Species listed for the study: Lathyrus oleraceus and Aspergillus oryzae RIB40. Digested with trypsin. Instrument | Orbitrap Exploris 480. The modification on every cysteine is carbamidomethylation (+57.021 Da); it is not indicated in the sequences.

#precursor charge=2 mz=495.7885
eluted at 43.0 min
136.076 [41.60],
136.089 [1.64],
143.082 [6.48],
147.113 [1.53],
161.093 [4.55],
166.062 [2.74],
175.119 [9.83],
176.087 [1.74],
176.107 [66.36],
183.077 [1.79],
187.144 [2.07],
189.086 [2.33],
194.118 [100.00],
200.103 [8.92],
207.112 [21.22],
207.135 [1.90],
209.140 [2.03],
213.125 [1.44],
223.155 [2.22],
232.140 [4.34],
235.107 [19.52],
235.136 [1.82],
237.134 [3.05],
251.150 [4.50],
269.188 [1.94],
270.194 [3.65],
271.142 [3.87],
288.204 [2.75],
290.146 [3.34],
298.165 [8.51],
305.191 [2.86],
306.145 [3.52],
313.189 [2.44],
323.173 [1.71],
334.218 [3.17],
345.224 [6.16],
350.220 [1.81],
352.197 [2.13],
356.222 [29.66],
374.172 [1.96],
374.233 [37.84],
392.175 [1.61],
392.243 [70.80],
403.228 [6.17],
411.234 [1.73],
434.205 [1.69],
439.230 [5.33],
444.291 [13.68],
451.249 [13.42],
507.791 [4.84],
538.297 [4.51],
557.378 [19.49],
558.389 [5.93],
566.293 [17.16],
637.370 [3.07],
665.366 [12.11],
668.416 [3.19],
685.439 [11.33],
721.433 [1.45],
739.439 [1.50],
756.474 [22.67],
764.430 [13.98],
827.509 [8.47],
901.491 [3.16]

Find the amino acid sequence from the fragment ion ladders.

Precursor (2+) at m/z 495.7885: neutral mass 989.562 Da.

y ladder from the C-terminus, baseline water + proton = 19.018:
y1 175.119: +156.101 = R
y2 232.140: +57.021 = G
y3 345.224: +113.084 = L/I
y4 444.291: +99.067 = V
y5 557.378: +113.087 = L/I
y6 685.439: +128.061 = Q
y7 756.474: +71.035 = A
y8 827.509: +71.035 = A
Delta mass, final y ion to intact peptide (MH+): 163.06 = Y

The b series is read from the N-terminus and starts from a proton (1.007):
b2 235.107: +234.100 = a gap (could be A + Y, or F + S, or H + P, in either order)
b3 306.145: +71.038 = A
b4 434.205: +128.060 = Q

Calculated mass 989.566 Da; matched peptide YAAQIVIGR. Telling L from I takes more than these masses.

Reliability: 99%
Peak assignments:
immonium Y 136.076
y7 756.474
a2 207.112
b2 235.107
y5 557.378
y4 444.291
y6 685.439
y1 175.119
y8 827.509
y3 345.224
y2 232.140
internal-AAQ 271.142
b3 306.145
y6-17 668.416
internal-AQI 313.189
b4 434.205
y7-17 739.439